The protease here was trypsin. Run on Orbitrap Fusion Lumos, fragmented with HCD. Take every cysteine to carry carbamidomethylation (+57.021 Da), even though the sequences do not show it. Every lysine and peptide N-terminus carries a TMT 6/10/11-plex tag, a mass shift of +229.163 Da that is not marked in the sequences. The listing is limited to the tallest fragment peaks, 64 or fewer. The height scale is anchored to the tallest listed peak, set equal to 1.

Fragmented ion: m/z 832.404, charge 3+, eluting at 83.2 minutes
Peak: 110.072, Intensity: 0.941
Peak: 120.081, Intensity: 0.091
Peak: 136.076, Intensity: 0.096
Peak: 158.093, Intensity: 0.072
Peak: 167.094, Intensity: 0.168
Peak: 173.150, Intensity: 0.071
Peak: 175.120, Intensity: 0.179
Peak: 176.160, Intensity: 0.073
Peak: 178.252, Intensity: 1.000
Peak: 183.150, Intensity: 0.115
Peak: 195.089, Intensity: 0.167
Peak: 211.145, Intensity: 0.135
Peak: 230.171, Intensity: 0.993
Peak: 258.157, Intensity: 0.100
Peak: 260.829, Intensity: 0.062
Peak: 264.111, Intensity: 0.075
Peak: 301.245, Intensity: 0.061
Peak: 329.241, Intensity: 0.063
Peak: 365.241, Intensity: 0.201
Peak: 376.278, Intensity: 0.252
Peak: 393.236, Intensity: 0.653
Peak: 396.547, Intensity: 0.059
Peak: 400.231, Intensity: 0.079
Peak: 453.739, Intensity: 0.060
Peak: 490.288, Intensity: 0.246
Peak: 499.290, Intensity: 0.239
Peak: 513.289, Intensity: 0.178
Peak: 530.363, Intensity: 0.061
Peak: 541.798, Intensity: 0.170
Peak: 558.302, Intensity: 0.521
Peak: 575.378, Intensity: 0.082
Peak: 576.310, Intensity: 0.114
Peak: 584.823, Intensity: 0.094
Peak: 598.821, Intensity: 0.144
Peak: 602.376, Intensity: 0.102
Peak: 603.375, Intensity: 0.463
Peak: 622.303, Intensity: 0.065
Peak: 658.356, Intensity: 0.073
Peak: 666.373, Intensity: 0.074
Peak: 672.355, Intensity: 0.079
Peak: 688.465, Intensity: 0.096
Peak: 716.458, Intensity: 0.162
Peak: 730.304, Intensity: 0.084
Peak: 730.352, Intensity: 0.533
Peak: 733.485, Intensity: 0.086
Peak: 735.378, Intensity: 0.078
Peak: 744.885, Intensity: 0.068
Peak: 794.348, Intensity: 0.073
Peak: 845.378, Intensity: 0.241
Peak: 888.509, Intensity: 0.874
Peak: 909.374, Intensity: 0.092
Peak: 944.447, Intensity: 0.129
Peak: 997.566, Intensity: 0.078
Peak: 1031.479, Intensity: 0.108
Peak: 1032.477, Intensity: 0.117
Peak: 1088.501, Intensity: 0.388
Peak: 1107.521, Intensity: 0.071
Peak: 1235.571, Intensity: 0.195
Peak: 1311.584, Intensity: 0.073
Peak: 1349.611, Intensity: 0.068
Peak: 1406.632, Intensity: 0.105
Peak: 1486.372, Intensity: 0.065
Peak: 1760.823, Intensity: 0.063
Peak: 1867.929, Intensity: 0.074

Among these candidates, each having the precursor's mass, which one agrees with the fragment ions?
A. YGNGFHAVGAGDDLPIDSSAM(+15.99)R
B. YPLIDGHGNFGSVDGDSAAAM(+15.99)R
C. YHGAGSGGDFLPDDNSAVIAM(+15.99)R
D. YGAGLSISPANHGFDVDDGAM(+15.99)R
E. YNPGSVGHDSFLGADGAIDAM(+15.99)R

Choose B, YPLIDGHGNFGSVDGDSAAAM(+15.99)R. Matching b and y ions: 3 for A, 13 for B, 5 for C, 2 for D and 3 for E.

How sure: confident, 99%
Explained peaks: y1 +R at 175.12 | y6 at 622.30 | y8 +GD at 794.35 | y9 +D at 909.37 | b1 +Y at 393.24 | b2 +P at 490.29 | b3 +L at 603.38 | b4 +I at 716.46 | b6 +DG at 888.51 | b7^2 +H at 513.29 | b8^2 +G at 541.80 | b9^2 +N at 598.82 | b10^2 +F at 672.36 | y1-NH3 at 158.09 | y2-CH4SO at 258.16 | y4-CH4SO at 400.23 | y6-CH4SO at 558.30 | y8-CH4SO at 730.35 | y9-CH4SO at 845.38 | y10-CH4SO at 944.45 | y11-CH4SO at 1031.48 | y12-CH4SO at 1088.50 | y13-CH4SO at 1235.57 | y14-CH4SO at 1349.61 | y15-CH4SO at 1406.63 | b12-H2O^2 at 735.38 | a1 at 365.24 | a3 at 575.38 | a4 at 688.47 | immonium H at 110.07 | immonium F at 120.08 | immonium Y at 136.08 | whole tag at 230.17 | y11-CH4SO iso1 at 1032.48